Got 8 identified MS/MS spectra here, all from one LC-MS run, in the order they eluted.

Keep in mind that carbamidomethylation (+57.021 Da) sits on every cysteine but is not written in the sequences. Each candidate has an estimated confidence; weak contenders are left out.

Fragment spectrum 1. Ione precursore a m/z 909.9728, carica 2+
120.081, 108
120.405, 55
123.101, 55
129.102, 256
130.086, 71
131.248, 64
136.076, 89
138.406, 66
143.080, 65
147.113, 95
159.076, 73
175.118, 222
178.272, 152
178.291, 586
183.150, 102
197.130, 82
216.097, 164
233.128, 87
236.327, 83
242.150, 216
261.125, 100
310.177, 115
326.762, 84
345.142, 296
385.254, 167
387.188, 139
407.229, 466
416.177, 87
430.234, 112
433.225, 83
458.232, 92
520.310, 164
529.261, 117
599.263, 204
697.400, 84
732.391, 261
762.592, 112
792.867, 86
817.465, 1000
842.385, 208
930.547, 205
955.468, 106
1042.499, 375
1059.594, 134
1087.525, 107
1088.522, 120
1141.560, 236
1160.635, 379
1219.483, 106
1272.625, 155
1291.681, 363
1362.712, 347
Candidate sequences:
* IQNFKNNLDPDLPYK (0.90)
Precursor error: -0.1 ppm
Intensity explained: 21%
Source protein: Dehydrogenase/reductase SDR family member 7 (Dhrs7, Q9CXR1)
Residues: 317-331
Taxon: Mus musculus
Observed mass: 1817.931 Da
What each peak is: 120.081 is imm. F; 129.102 is y1-H2O; 130.086 is y1-NH3; 136.076 is imm. Y; 147.113 is y1; 242.150 is b2; 310.177 is y2; 407.229 is y3; 520.310 is y4; 529.261 is y9-NH3 2+; 732.391 is y6
Apparently also in the isolation window: AASDIAMTELPPTHPIR (2+, m/z 910.47): 143.080 is b2; 175.118 is y1; 345.142 is b4; 385.254 is y3; 817.465 is y7; 930.547 is y8; 1059.594 is y9; 1291.681 is y11; 1362.712 is y12

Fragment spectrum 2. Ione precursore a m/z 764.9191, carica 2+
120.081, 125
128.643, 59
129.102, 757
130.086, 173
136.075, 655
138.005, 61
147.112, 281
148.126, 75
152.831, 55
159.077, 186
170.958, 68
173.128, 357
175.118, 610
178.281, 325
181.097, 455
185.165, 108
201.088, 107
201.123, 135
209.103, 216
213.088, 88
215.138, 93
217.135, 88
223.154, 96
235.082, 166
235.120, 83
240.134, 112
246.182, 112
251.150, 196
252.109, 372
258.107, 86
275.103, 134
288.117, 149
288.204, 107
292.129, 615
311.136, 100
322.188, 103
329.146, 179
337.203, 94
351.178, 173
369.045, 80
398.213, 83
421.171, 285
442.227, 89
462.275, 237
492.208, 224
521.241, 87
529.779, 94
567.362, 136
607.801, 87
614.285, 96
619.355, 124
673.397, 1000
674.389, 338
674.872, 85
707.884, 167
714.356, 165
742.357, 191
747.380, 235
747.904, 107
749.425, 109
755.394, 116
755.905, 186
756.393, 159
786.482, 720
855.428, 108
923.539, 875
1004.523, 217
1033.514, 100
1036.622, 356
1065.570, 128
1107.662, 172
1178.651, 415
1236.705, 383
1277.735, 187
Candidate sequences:
* YQEALHLGSQLLR with an M+1 precursor (0.90)
* NHVLEFKEIMLR (0.05)
Different peptides fit this precursor.
Intensity explained: 50%
Observed mass: 1527.824 Da (M+1 peak)
What each peak is (top candidate): 136.075 is imm. Y; 175.118 is y1; 201.088 is internal EA; 223.154 is internal LH-CO; 251.150 is internal LH; 258.107 is internal QE; 275.103 is b2-NH3; 288.204 is y2; 292.129 is b2; 311.136 is internal QEA-H2O; 322.188 is internal ALH; 329.146 is internal QEA; 337.203 is y6 2+; 421.171 is b3; 442.227 is internal QEAL; 462.275 is y8 2+; 492.208 is b4; 673.397 is y6; 714.356 is a6; 742.357 is b6; 755.905 is parent-NH3 2+; 786.482 is y7; 855.428 is b7; 923.539 is y8; 1036.622 is y9; 1107.662 is y10; 1236.705 is y11

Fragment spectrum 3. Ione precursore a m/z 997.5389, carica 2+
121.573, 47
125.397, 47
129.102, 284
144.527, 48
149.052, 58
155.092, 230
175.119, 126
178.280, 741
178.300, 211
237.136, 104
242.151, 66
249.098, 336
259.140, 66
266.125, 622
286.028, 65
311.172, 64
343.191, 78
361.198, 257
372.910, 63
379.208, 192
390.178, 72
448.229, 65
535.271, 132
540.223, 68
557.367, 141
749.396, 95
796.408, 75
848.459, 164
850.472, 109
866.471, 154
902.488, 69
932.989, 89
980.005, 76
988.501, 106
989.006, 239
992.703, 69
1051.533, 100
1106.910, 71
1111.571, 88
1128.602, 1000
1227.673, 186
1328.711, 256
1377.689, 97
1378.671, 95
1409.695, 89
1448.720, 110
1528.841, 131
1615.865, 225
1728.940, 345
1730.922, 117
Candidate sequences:
* HQLSSLTVPELNSLNVSR (0.90)
Precursor error: +2.0 ppm
Intensity explained: 57%
Source protein: Ran-binding protein 9 (Ranbp9, P69566)
Residues: 456-473
Taxon: Mus musculus
Observed mass: 1993.063 Da
What each peak is: 175.119 is y1; 242.151 is internal QL; 249.098 is b2-NH3; 266.125 is b2; 361.198 is b3-H2O; 379.208 is b3; 448.229 is b4-H2O; 535.271 is b5-H2O; 749.396 is b7-H2O; 848.459 is b8-H2O; 866.471 is b8; 902.488 is y8; 989.006 is parent-NH3 2+; 1111.571 is y10-NH3; 1128.602 is y10; 1227.673 is y11; 1328.711 is y12; 1528.841 is y14; 1615.865 is y15; 1728.940 is y16

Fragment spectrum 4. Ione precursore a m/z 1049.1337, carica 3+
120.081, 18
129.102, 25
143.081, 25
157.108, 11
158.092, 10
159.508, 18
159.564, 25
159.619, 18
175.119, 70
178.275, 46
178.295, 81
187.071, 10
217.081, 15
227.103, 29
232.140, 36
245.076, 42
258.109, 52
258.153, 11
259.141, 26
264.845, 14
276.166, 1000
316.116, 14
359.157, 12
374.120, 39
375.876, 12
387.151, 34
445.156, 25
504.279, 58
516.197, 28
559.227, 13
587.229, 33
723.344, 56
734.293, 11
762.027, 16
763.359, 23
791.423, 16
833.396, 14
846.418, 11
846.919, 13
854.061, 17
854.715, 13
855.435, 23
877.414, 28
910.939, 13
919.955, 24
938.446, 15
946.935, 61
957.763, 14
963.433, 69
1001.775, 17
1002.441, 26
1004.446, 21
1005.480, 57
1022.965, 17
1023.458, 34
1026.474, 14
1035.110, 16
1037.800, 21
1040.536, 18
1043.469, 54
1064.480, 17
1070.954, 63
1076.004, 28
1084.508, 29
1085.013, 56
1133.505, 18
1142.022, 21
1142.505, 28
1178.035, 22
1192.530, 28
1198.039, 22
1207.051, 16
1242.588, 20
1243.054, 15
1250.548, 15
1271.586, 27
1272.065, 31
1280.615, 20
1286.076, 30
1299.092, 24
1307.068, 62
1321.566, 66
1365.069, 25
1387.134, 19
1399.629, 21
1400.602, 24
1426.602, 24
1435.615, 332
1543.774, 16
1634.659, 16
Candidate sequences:
* AADEEAFEDNSEEYIRRDLEGSDIDTR (0.99)
Precursor error: +1.2 ppm
Intensity explained: 69%
Source protein: Exportin-2 (Cse1l, Q9ERK4)
Residues: 356-382
Taxon: Mus musculus
Observed mass: 3144.379 Da
What each peak is: 120.081 is imm. F; 143.081 is b2; 157.108 is y1-H2O; 158.092 is y1-NH3; 175.119 is y1; 187.071 is internal AD; 217.081 is internal SE; 245.076 is internal DE; 258.109 is b3; 258.153 is y2-H2O; 259.141 is y2-NH3; 276.166 is y2; 316.116 is internal ADE; 359.157 is a4; 374.120 is internal DEE; 387.151 is b4; 445.156 is internal ADEE; 504.279 is y4; 516.197 is b5; 587.229 is b6; 734.293 is b7; 763.359 is y7; 846.418 is y14-NH3 2+; 846.919 is y14-NH3 2+ M+1; 910.939 is y15-NH3 2+; 963.433 is y24 3+; 1001.775 is y25 3+; 1004.446 is b17-H2O 2+; 1005.480 is y9; 1043.469 is parent-NH3 3+; 1070.954 is b18 2+; 1076.004 is y18-NH3 2+; 1084.508 is y18 2+; 1085.013 is y18 2+ M+1; 1133.505 is y19-NH3 2+; 1142.022 is y19 2+; 1198.039 is y20-NH3 2+; 1271.586 is y21-NH3 2+; 1307.068 is y22-NH3 2+; 1321.566 is b23 2+; 1426.602 is b25-H2O 2+; 1435.615 is b25 2+

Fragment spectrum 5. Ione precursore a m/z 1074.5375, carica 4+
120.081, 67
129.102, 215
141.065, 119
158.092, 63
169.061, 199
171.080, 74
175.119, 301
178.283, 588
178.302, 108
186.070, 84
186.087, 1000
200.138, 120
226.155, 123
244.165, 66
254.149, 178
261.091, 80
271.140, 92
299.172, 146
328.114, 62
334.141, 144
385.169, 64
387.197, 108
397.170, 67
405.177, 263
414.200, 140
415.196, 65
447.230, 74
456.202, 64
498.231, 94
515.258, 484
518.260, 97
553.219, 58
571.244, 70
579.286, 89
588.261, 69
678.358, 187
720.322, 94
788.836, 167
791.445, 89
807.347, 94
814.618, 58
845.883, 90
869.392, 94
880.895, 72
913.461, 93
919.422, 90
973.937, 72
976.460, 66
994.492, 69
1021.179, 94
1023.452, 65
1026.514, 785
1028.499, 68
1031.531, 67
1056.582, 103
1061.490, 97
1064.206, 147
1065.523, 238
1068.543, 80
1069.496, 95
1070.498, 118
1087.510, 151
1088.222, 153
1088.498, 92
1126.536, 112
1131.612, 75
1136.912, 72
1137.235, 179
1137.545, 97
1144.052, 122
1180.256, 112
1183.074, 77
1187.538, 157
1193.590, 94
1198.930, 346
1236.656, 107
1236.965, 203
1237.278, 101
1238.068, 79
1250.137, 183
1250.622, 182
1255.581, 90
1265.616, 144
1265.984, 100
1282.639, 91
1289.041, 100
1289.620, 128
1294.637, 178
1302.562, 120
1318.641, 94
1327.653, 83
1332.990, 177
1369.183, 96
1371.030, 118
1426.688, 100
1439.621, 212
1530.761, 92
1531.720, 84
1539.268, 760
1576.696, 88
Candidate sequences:
* ANIDSSIGEFAIPKDTHVIINLWALHHDKNEWDQPDR (0.99)
Precursor error: +0.3 ppm
Intensity explained: 57%
Source protein: Steroid 17-alpha-hydroxylase/17,20 lyase (Cyp17a1, P27786)
Residues: 374-410
Taxon: Mus musculus
Observed mass: 4294.121 Da
What each peak is: 120.081 is imm. F; 158.092 is a2; 169.061 is b2-NH3; 175.119 is y1; 186.087 is b2; 226.155 is internal PK; 299.172 is b3; 334.141 is internal GEF; 387.197 is y3; 397.170 is b4-NH3; 405.177 is internal GEFA; 414.200 is b4; 498.231 is y4-NH3; 515.258 is y4; 571.244 is b6-NH3; 579.286 is internal PKDTH; 588.261 is b6; 678.358 is internal PKDTHV; 720.322 is y11 2+; 788.836 is y12 2+; 869.392 is b9-H2O; 880.895 is y14 2+; 973.937 is y15 2+; 1026.514 is y25 3+; 1064.206 is y26 3+; 1087.510 is y17 2+; 1088.498 is b11-NH3; 1136.912 is y28 3+; 1144.052 is y18 2+; 1187.538 is y9; 1198.930 is y30 3+; 1250.137 is y20 2+; 1265.616 is y32 3+; 1294.637 is y33 3+; 1302.562 is y10; 1318.641 is y21 2+; 1332.990 is y34 3+; 1369.183 is y22 2+; 1426.688 is y23 2+; 1439.621 is y11; 1530.761 is y25-NH3 2+; 1539.268 is y25 2+; 1576.696 is y12

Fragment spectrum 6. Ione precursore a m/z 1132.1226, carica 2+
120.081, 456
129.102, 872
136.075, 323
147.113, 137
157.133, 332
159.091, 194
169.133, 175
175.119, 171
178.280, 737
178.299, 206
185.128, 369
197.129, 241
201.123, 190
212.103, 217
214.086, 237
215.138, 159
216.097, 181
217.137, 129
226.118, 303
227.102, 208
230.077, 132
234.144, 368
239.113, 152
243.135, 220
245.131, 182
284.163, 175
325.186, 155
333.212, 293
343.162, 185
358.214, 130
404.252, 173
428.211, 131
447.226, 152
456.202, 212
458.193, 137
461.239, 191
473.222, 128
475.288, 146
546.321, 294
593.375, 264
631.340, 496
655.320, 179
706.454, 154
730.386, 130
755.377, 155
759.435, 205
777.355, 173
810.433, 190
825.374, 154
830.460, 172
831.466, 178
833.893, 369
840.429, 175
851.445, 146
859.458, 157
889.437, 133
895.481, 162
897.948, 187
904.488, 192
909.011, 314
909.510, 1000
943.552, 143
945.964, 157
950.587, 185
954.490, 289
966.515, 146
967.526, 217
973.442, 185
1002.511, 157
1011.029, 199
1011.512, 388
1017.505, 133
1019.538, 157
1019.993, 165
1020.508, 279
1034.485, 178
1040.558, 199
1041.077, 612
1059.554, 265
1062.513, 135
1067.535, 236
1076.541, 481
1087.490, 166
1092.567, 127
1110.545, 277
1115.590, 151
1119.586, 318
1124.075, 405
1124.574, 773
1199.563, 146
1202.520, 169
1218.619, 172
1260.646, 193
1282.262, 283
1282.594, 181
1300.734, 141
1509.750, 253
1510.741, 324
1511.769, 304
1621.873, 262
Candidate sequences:
* ALFDPVSFSKDLLAGGVAAAVSK (0.99)
Precursor error: +2.1 ppm
Intensity explained: 21%
Source protein: ADP/ATP translocase 4 (Slc25a31, Q3V132)
Residues: 14-36
Taxon: Mus musculus
Observed mass: 2262.231 Da
What each peak is: 120.081 is imm. F; 129.102 is y1-H2O; 147.113 is y1; 157.133 is a2; 185.128 is b2; 234.144 is y2; 333.212 is y3; 404.252 is y4; 447.226 is b4; 475.288 is y5; 546.321 is y6; 730.386 is b7; 759.435 is y9; 830.460 is y10; 831.466 is y10 M+1; 859.458 is b17 2+; 909.011 is y19 2+; 943.552 is y11; 966.515 is y20 2+; 1092.567 is b10

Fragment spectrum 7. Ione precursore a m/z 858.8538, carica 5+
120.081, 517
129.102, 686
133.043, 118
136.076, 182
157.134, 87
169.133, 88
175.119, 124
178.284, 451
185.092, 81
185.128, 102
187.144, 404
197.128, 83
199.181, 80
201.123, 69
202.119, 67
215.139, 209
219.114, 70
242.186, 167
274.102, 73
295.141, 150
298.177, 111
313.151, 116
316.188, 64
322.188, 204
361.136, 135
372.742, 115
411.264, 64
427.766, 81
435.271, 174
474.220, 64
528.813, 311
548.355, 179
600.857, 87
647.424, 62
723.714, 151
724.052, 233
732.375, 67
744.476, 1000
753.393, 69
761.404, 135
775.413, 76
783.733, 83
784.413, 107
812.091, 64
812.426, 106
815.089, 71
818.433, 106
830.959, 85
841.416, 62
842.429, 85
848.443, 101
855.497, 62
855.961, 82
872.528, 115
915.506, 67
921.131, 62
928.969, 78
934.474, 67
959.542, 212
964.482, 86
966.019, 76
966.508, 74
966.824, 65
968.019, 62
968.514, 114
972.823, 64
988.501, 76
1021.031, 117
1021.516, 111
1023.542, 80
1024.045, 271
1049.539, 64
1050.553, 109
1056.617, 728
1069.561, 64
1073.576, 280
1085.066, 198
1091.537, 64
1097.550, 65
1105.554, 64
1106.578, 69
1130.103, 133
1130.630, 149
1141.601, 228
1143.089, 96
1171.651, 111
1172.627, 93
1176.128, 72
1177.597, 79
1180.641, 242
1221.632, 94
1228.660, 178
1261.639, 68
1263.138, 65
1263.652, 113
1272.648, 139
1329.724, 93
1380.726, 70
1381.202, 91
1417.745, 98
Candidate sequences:
* LKPEGLHQLLAGFEDKSAYALCTFALSTGDPSQPVLLFR (0.99)
Precursor error: +3.1 ppm
Intensity explained: 53%
Source protein: Inosine triphosphate pyrophosphatase (Itpa, Q9D892)
Residues: 95-133
Taxon: Mus musculus
Observed mass: 4289.233 Da
What each peak is: 120.081 is imm. F; 133.043 is imm. C(cam); 136.076 is imm. Y; 157.134 is internal LA-CO; 169.133 is internal PV-CO; 175.119 is y1; 185.092 is internal PS; 185.128 is internal LA; 197.128 is internal PV; 201.123 is internal LS; 219.114 is internal FA; 242.186 is b2; 274.102 is internal TGD; 295.141 is internal PSQ-H2O; 313.151 is internal PSQ; 322.188 is y2; 361.136 is internal STGD; 372.742 is y6 2+; 435.271 is y3; 528.813 is y9 2+; 548.355 is y4; 600.857 is b11 2+; 647.424 is y5; 723.714 is b20 3+; 724.052 is b20 3+ M+1; 744.476 is y6; 761.404 is b21 3+; 848.443 is b23 3+; 855.497 is y7-NH3; 872.528 is y7; 921.131 is b25 3+; 968.019 is b18 2+; 968.514 is b18 2+ M+1; 1021.516 is b28 3+; 1049.539 is b19 2+; 1056.617 is y9; 1085.066 is b20 2+; 1141.601 is b21 2+; 1171.651 is y10; 1221.632 is b22 2+; 1228.660 is y11; 1263.138 is b23-H2O 2+; 1263.652 is b23-NH3 2+; 1329.724 is y12; 1381.202 is b25 2+

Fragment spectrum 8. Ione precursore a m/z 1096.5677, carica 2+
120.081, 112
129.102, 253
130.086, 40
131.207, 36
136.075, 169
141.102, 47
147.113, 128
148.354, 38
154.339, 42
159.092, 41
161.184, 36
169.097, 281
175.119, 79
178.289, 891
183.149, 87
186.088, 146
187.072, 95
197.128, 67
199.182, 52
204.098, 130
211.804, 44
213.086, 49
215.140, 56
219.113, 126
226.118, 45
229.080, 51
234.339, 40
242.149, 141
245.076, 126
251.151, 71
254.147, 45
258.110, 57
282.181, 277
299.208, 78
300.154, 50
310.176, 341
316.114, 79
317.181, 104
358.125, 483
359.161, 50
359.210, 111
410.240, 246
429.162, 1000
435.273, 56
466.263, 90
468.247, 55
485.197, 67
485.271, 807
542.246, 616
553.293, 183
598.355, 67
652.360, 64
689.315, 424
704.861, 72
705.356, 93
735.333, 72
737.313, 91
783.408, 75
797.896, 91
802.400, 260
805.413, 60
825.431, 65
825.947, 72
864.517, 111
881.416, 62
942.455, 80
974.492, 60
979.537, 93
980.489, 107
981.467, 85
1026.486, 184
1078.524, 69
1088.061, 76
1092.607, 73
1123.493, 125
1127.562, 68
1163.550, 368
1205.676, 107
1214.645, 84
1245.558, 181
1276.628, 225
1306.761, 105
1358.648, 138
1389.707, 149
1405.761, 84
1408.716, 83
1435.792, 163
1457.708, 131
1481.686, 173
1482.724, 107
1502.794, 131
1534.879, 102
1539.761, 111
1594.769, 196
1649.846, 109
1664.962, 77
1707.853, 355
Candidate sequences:
* KMVPDFYVDSIADLLPALQG (0.90)
Precursor error: -1.2 ppm
Intensity explained: 20%
Source protein: Glycerol-3-phosphate phosphatase (Pgp, Q8CHP8)
Residues: 302-321
Taxon: Mus musculus
Observed mass: 2191.121 Da
What each peak is: 120.081 is imm. F; 136.075 is imm. Y; 186.088 is y2-H2O; 187.072 is y2-NH3; 204.098 is y2; 300.154 is y3-NH3; 317.181 is y3; 359.210 is b3; 468.247 is y5-NH3; 485.271 is y5; 598.355 is y6; 797.896 is b14 2+; 881.416 is b7; 980.489 is b8; 1088.061 is parent-NH3 2+; 1481.686 is b13; 1594.769 is b14; 1707.853 is b15

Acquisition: Material from Mus musculus was analysed. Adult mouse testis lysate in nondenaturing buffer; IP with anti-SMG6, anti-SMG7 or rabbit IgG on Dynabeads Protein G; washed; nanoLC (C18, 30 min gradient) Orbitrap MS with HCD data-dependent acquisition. Sample details: material: chromatoid body from testis; genotype: Smg6 germ-cell conditional knockout (Ngn3-Cre); extract: DDX4 immunoprecipitation (chromatoid body isolation). Cleaved with trypsin. Measured on LTQ Orbitrap Elite (HCD).